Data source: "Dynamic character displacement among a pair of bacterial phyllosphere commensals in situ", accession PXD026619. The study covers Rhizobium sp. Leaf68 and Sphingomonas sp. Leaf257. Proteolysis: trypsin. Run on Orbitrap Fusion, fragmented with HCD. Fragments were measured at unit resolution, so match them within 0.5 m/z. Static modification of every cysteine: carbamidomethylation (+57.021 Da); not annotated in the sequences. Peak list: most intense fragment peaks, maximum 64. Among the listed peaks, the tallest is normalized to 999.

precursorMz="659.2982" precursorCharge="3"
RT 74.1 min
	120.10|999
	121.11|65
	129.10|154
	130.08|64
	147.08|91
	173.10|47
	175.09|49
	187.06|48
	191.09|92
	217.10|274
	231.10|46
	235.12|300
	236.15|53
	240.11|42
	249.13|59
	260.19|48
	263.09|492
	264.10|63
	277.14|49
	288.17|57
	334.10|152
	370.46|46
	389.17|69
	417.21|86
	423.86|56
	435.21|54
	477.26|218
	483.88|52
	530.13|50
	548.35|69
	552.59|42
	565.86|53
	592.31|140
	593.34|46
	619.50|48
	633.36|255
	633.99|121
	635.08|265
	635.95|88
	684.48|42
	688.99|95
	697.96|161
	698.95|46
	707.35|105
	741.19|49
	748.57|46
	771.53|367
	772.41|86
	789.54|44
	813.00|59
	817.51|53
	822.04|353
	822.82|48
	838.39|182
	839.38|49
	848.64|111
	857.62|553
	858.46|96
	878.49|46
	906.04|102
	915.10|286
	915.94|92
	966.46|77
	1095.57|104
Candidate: FDATFEGIEKMDDGCLK
Conf.: 0.99
Not ruled out: none
Explained intensity: 68%
Bond coverage: 14 of 16
Peak identities:
120.10,imm(F)
129.10,y1-H2O
147.08,y1
235.12,a2
260.19,y2
263.09,b2
334.10,b3
417.21,b4-H2O
435.21,b4
477.26,y4
483.88,y8++
592.31,y5
593.34,y5 13C
633.36,y11++
688.99,y12-H2O++
697.96,y12++
707.35,y6
771.53,y13++
822.04,y14++
838.39,y7
839.38,y7 13C
848.64,y15-H2O++
857.62,y15++
906.04,y16-H2O++
915.10,y16++
966.46,y8
1095.57,y9